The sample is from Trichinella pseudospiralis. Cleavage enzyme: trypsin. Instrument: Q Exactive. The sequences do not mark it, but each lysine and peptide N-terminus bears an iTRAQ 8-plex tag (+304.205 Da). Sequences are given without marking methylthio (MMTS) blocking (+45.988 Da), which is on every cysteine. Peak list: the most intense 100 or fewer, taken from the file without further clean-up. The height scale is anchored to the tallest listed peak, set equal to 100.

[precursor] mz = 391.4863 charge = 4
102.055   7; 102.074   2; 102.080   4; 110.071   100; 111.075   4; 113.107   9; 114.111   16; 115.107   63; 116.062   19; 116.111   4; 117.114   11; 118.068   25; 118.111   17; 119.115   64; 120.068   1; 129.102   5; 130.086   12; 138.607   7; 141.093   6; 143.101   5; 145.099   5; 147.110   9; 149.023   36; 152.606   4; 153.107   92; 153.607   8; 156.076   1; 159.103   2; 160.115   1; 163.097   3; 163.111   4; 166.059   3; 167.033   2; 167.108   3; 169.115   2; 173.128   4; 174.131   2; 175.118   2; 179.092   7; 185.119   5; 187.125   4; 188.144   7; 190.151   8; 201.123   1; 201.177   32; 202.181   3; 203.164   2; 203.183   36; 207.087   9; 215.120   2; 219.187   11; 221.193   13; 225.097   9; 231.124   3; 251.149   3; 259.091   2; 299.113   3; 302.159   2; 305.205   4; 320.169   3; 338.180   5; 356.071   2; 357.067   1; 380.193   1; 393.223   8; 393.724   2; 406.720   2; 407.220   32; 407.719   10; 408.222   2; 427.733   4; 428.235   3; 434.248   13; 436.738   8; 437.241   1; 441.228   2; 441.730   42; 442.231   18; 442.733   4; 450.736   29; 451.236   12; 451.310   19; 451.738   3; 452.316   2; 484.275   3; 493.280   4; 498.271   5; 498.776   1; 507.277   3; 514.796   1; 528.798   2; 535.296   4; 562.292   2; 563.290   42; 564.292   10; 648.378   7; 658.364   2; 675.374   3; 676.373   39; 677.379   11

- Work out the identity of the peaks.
  110.071 = immonium H, 119.115 = tag reporter, 115.107 = tag reporter, 441.730 = b5-H2O(2+), 563.290 = b2, 676.373 = b3, 407.220 = b4(2+), 450.736 = b5(2+), 451.310 = y1, 442.231 = b5-H2O(2+) 13C, 118.111 = tag reporter, 114.111 = tag reporter, 434.248 = b1, 451.236 = b5(2+) 13C, 677.379 = b3 13C, 117.114 = tag reporter, 407.719 = b4(2+) 13C, 564.292 = b2 13C, 113.107 = tag reporter, 225.097 = internal HS, 207.087 = internal HS-H2O, 102.055 = immonium E, 648.378 = a3, 498.271 = b6-H2O(2+), 338.180 = internal IHS, 116.111 = tag reporter, 111.075 = immonium H 13C, 173.128 = internal SL-CO, 535.296 = a2, 442.733 = b5-H2O(2+) 13C2, 251.149 = internal IH, 507.277 = b6(2+), 451.738 = b5(2+) 13C2, 320.169 = internal IHS-H2O, 452.316 = y1 13C, 658.364 = b3-H2O, 408.222 = b4(2+) 13C2, 201.123 = internal SL, 498.776 = b6-H2O(2+) 13C

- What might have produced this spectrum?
  EEIHSLVK (0.99)